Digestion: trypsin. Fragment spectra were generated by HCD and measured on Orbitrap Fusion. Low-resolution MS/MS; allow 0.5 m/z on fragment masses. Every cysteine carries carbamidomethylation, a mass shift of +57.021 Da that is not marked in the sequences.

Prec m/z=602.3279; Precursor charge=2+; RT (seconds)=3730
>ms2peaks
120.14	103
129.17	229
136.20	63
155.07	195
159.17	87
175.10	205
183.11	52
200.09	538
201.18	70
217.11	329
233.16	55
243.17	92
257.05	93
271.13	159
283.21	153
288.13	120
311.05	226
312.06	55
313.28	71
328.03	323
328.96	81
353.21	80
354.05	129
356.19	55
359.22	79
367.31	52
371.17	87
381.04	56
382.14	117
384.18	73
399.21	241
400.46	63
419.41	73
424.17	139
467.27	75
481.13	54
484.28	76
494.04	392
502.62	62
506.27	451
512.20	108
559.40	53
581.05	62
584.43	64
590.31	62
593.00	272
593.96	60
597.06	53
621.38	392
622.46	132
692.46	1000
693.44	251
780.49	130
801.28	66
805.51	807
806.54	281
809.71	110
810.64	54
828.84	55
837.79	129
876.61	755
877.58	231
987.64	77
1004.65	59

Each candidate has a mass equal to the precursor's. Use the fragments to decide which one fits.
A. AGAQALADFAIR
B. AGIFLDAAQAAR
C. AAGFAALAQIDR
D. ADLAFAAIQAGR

Choice A, AGAQALADFAIR.

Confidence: confident, 99%
Explained peaks: 120.14: imm(F) | 129.17: b2 | 175.10: y1 | 200.09: b3 | 271.13: y2-NH3 | 288.13: y2 | 311.05: b4-NH3 | 328.03: b4 | 359.22: y3 | 371.17: a5 | 382.14: b5-NH3 | 399.21: b5 | 484.28: a6 | 506.27: y4 | 512.20: b6 | 621.38: y5 | 622.46: y5 isotope | 692.46: y6 | 693.44: y6 isotope | 805.51: y7 | 806.54: y7 isotope | 876.61: y8 | 877.58: y8 isotope | 987.64: y9-NH3 | 1004.65: y9